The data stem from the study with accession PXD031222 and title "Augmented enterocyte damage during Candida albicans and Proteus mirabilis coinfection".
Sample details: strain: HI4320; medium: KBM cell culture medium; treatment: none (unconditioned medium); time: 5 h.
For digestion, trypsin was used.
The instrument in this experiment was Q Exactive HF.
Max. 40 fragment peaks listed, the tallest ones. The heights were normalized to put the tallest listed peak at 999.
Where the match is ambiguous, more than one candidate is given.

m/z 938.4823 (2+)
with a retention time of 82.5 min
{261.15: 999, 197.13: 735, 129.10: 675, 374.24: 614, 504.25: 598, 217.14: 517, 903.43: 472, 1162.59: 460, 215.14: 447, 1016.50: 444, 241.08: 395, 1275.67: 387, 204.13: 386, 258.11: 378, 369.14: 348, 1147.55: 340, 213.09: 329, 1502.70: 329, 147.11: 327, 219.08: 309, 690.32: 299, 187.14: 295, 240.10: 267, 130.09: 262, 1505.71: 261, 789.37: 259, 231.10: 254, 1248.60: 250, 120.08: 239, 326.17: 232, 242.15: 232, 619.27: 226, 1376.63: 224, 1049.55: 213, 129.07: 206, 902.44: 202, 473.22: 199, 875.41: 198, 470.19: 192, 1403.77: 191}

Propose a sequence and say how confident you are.
LTEEQLNNFRQEIGGK - almost certain

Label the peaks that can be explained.
y3 (261.15) | b2-H2O (197.13) | y1-H2O (129.10) | y4 (374.24) | y10 (1162.59) | b2 (215.14) | y11 (1275.67) | y2 (204.13) | int. EQ (258.11) | int. TE-H2O (213.09) | b12 (1502.70) | y1 (147.11) | a2 (187.14) | int. EQ-H2O (240.10) | y1-NH3 (130.09) | int. TE (231.10) | Imm-F (120.08) | b3-H2O (326.17) | int. QL (242.15) | b4 (473.22)
Probably mixed in: MIQEQTMLNVADNSGAR, 2+, precursor 939.45. Ions: y5 (504.25) | y6 (619.27) | y7 (690.32) | y9 (903.43) | y11 (1147.55) | y12 (1248.60)